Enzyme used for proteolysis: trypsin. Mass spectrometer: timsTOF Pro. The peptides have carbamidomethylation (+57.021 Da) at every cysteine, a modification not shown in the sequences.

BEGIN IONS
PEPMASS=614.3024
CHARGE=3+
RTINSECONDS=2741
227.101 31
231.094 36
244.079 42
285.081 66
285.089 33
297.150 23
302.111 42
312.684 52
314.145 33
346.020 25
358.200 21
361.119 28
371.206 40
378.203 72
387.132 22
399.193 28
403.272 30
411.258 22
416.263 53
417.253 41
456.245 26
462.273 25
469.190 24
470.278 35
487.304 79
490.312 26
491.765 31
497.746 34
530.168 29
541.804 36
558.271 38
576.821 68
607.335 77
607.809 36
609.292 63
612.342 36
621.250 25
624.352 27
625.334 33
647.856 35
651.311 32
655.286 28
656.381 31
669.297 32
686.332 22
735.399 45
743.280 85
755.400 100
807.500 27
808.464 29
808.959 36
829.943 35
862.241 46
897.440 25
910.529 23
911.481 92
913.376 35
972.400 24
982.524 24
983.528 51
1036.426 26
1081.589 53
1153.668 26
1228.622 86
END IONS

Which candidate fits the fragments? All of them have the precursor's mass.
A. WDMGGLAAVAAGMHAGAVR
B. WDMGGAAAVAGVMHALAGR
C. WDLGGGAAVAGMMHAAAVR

B
A count of matched b and y ions gives 2 for A, 15 for B and 7 for C.

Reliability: 0.99
Fragment assignments:
b2	302.111
y6++	312.684
int DMGG	361.119
y7++	378.203
y4	416.263
y9++	456.245
y5-NH3	470.278
y5	487.304
y10++	491.765
y12++	576.821
y6-NH3	607.335
y13++	612.342
y6	624.352
y14++	647.856
y7	755.400
y9	911.481
y10	982.524
y11	1081.589